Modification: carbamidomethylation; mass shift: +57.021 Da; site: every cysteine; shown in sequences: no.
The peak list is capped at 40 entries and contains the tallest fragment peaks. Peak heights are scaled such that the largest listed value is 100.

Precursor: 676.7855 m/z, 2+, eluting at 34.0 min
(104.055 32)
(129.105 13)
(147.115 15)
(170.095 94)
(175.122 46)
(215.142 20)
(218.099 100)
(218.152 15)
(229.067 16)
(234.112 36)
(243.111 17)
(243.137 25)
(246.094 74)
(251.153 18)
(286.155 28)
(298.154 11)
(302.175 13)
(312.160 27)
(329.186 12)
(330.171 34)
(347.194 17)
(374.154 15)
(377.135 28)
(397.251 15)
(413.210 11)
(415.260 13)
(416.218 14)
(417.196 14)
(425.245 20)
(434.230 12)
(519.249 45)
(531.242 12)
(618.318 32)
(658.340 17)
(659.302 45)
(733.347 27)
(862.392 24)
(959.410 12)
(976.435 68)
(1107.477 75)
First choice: NMMNEDVGDEAK
Confidence: near certain
Modified residues: none
Explained intensity: 55%
Bond coverage: 9 of 11
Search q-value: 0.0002
Observed mass: 1351.556 Da
Order not shown by the fragments: N1-M2, G8-D9
Marked peaks:
(104.055 32) (imm M)
(129.105 13) (y1-H2O)
(147.115 15) (y1)
(170.095 94) (unassigned)
(175.122 46) (unassigned)
(215.142 20) (unassigned)
(218.099 100) (a2)
(218.152 15) (y2)
(229.067 16) (b2-NH3)
(234.112 36) (unassigned)
(243.111 17) (unassigned)
(243.137 25) (unassigned)
(246.094 74) (b2)
(251.153 18) (unassigned)
(286.155 28) (unassigned)
(298.154 11) (unassigned)
(302.175 13) (unassigned)
(312.160 27) (unassigned)
(329.186 12) (y3-H2O)
(330.171 34) (y3-NH3)
(347.194 17) (y3)
(374.154 15) (unassigned)
(377.135 28) (b3)
(397.251 15) (unassigned)
(413.210 11) (unassigned)
(415.260 13) (unassigned)
(416.218 14) (unassigned)
(417.196 14) (unassigned)
(425.245 20) (unassigned)
(434.230 12) (unassigned)
(519.249 45) (y5)
(531.242 12) (unassigned)
(618.318 32) (y6)
(658.340 17) (unassigned)
(659.302 45) (unassigned)
(733.347 27) (y7)
(862.392 24) (y8)
(959.410 12) (y9-NH3)
(976.435 68) (y9)
(1107.477 75) (y10)

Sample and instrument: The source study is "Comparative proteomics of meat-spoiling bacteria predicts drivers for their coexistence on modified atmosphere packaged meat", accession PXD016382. The sample: material: bacterial cells; medium: meat simulation medium; time: exponential growth phase. The digest was prepared with trypsin. Fragmentation: HCD; instrument: Q Exactive HF-X.